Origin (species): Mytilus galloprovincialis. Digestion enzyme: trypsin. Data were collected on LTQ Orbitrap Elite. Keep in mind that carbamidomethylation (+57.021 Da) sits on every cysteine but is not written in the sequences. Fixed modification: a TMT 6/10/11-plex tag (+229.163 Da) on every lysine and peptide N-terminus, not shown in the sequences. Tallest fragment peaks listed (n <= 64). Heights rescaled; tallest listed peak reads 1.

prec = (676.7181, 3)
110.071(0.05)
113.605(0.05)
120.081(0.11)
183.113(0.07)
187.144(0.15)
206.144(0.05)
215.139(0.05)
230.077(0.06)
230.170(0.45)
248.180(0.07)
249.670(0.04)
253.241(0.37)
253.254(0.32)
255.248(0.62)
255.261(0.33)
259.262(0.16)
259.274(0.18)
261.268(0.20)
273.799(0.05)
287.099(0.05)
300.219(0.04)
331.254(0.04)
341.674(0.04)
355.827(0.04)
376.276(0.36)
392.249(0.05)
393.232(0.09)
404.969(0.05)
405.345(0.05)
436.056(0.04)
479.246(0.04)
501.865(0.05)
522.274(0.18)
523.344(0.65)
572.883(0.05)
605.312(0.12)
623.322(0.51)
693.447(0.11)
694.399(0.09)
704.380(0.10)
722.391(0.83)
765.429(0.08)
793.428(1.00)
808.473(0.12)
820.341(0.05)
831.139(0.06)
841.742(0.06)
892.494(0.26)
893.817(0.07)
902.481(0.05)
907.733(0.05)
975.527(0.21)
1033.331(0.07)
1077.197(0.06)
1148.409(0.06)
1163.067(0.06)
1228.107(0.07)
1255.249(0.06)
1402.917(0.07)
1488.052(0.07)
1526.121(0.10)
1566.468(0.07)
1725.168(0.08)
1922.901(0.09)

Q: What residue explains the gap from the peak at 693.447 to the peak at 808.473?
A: Delta = 115.026; match: aspartate (D) (residue mass 115.027).

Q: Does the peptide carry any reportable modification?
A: None to report.

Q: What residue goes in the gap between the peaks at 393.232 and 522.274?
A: The residue matching the gap of 129.042 is glutamate (E), residue mass 129.043.

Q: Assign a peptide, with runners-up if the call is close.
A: YETVAVTLNDGIFK, very high, 99%

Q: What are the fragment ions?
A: F immonium at 120.081; int(TL-CO) at 187.144; int(TL) at 215.139; int(ND) at 230.077; whole tag at 230.170; int(NDG) at 287.099; y1 at 376.276; b1 at 393.232; b2 at 522.274; y2 at 523.344; b3-H2O at 605.312; b3 at 623.322; y4 at 693.447; a4 at 694.399; b4-H2O at 704.380; b4 at 722.391; a5 at 765.429; b5 at 793.428; y5 at 808.473; b6 at 892.494; b7-H2O at 975.527

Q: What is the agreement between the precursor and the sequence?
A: Calculation gives m/z 676.7188, hence an error of -1.0 ppm.

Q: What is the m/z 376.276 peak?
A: The peak at m/z 376.276 is y1: the last residue (K), charge 1+.

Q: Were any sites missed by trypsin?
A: Zero.

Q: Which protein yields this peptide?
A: Peroxisomal 3,2-trans-enoyl-CoA isomerase (MGAL_10B014158, A0A8B6FNX0), residues 146 to 159.